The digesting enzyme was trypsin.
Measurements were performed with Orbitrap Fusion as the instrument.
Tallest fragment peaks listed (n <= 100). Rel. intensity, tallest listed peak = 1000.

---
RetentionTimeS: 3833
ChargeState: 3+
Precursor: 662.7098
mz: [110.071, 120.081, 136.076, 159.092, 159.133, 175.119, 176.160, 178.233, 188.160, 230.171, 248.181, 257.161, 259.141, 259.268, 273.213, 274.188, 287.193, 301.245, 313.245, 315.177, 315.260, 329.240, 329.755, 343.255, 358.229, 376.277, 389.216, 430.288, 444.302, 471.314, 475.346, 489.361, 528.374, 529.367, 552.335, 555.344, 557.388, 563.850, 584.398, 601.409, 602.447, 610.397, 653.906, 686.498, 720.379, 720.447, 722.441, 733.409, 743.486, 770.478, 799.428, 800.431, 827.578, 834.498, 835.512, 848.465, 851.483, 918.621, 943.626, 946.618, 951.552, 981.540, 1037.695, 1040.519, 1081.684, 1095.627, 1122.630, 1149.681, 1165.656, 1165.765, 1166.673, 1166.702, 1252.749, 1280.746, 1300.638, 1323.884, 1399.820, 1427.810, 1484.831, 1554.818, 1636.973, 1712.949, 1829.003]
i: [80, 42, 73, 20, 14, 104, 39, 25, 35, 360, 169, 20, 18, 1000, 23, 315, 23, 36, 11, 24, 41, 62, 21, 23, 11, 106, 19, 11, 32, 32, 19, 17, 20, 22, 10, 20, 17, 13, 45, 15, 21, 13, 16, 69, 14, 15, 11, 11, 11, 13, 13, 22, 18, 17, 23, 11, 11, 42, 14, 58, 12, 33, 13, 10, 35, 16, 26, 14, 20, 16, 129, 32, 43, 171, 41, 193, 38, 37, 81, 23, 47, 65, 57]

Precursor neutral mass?
Using (m/z − 1.00728) × 3, the mass is 1985.108 Da.

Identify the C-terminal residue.
Arginine (R)

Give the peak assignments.
175.119 -> y1 | 274.188 -> y2 | 389.216 -> y3 | 1040.519 -> y9 | 1300.638 -> y11 | 329.240 -> b1 | 686.498 -> b2 | 946.618 -> b4 | 555.344 -> b5^2 | 1166.702 -> b6 | 1280.746 -> b7 | 1427.810 -> b8 | 1484.831 -> b9 | 1712.949 -> b11 | 257.161 -> y2-NH3 | 1149.681 -> b6-NH3 | 848.465 -> b11-NH3^2 | 301.245 -> a1 | 918.621 -> a4 | 1252.749 -> a7 | 1399.820 -> a8 | 120.081 -> imm. F | 136.076 -> imm. Y | 230.171 -> cleaved tag

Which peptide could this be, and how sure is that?
[TMT6plex]-VK[TMT6plex]PYYGNFGIN[Deamidated]VR
Estimated probability: 99%